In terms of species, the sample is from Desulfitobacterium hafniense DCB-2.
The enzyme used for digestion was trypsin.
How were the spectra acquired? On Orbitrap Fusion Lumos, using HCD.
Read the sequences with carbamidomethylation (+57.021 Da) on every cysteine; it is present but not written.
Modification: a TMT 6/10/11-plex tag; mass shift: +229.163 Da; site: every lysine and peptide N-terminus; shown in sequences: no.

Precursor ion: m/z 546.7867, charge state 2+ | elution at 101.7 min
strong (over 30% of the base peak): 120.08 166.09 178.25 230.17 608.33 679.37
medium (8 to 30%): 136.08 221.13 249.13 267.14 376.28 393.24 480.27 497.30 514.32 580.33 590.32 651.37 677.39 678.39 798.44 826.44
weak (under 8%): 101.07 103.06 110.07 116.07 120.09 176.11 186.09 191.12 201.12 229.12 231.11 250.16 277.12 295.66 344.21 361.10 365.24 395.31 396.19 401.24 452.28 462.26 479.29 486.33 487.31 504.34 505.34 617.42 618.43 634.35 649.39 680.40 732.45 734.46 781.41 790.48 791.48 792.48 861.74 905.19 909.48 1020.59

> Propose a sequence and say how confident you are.
YSQAFTF
Probability correct: 99%

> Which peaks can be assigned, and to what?
immonium Q (101.07) | immonium F (120.08) | immonium Y (136.08) | y1+ (166.09) | tag ion (230.17) | y2-H2O+ (249.13) | y2+ (267.14) | a1+ (365.24) | b1+ (393.24) | y3-H2O+ (396.19) | a2+ (452.28) | b2-H2O+ (462.26) | b2+ (480.27) | a3+ (580.33) | b3-H2O+ (590.32) | b3+ (608.33) | a4+ (651.37) | b4+ (679.37) | a5+ (798.44) | b5+ (826.44) | b6-H2O+ (909.48)

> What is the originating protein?
tRNA-2-methylthio-N(6)-dimethylallyladenosine synthase (miaB, Q24X58), residues 333 to 339.

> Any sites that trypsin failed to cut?
Zero missed sites.